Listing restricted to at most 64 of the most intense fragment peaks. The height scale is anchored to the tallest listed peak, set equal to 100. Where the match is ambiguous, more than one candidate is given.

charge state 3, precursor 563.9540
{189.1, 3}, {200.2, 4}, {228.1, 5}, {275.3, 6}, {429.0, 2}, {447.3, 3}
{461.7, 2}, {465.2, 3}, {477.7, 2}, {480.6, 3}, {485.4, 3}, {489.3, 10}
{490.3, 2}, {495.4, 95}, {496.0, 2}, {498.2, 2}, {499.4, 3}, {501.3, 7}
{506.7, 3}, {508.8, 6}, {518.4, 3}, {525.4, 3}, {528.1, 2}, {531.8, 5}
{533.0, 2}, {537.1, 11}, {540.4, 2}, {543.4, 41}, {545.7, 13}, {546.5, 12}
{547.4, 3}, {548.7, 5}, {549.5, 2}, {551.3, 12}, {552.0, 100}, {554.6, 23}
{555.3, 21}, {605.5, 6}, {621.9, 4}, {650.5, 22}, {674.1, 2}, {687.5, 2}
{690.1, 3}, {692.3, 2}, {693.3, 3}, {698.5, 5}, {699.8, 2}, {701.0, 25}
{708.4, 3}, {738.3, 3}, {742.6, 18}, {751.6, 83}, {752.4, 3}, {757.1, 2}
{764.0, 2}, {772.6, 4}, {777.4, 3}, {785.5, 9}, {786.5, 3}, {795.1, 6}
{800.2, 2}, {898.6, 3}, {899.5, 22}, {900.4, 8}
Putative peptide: TSTTGLLSHVMN[Deamidated]GDKK - 0.95
Modified residues: deamidation on N12; Molecular formula: C70H120N20O26S; Calculated mass: 1688.8403 Da; Protein: UDP-N-acetylmuramate--L-alanine ligase (murC, A6QHS3); Protein positions: 113-128; Taxon: Staphylococcus aureus
Explained peaks:
189.1 → b2
275.3 → y2
447.3 → y4
465.2 → y8++
495.4 → y14-H2O+++
508.8 → y9++
543.4 → b6-H2O
621.9 → y11++
650.5 → y12++
693.3 → y6
701.0 → y13++
742.6 → y14-H2O++
751.6 → y14++
795.1 → y15++
898.6 → b9

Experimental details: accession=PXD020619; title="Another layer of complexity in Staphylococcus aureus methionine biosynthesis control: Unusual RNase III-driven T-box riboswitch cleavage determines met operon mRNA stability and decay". This sample is of Staphylococcus aureus subsp. aureus str. Newman origin. Glass-bead lysis, TCEP reduction, iodoacetamide alkylation, tryptic in-solution digest, C18 ZipTip desalting; nanoLC (20 cm C18, 180 min acetonitrile gradient) on Orbitrap Elite/Velos Pro, full scan at 60,000 resolution, top-20 CID MS/MS in ion trap. Experimental condition: strain: Newman; material: cells; medium: chemically defined medium without methionine; treatment: methionine addition after methionine deprivation; dose: 10 mM methionine; time: 240 min after methionine addition; method: Orbitrap Elite, label-free. The digestion used trypsin. Fragmentation method: CID. The fragment scans are low resolution (about ±0.5 m/z).